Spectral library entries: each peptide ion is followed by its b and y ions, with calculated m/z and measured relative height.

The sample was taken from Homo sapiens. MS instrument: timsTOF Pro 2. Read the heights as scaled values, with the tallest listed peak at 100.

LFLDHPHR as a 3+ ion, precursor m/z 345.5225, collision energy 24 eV
261.160	15	b2
273.648	37	y4 2+
312.178	17	y2
331.162	32	y5 2+
387.704	22	y6 2+
409.231	100	y3
461.238	25	y7 2+
546.290	47	y4
661.316	23	y5
774.401	21	y6

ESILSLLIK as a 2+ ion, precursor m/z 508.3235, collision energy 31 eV
373.281	19	y3
486.365	44	y4
573.397	100	y5
686.481	43	y6
756.450	20	b7
799.565	26	y7
886.597	15	y8

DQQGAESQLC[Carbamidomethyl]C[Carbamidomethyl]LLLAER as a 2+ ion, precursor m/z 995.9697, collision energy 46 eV
375.199	65	y3
488.283	45	y4
629.253	74	b6
716.285	34	b7
874.482	26	y7
957.427	43	b9
1147.596	59	y9
1275.655	58	y10
1362.687	100	y11
1491.729	7	y12
1562.766	45	y13

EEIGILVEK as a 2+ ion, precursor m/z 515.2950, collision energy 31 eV
147.113	5	y1
375.224	45	y3
429.198	44	b4
488.308	77	y4
601.392	59	y5
658.413	100	y6
771.497	63	y7
900.540	53	y8

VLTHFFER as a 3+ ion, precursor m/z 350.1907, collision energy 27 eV
368.182	13	y5 2+
418.706	16	y6 2+
451.230	10	y3
598.298	100	y4
735.357	13	y5
836.405	13	y6

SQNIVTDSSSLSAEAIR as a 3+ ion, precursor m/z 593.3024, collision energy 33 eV
216.098	23	b2
330.141	41	b3
359.240	17	y3
443.225	33	b4
488.283	32	y4
542.293	25	b5
559.320	75	y5
618.807	21	y12 2+
643.341	12	b6
646.352	100	y6
758.368	28	b7
759.436	36	y7
845.400	25	b8
846.468	61	y8
933.500	2	y9
1019.464	12	b10
1020.532	7	y10
1135.559	11	y11
1236.607	8	y12
1335.675	11	y13

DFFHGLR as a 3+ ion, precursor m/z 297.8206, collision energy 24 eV
241.645	100	y4 2+
288.203	74	y2
345.224	56	y3
482.283	63	y4
629.352	46	y5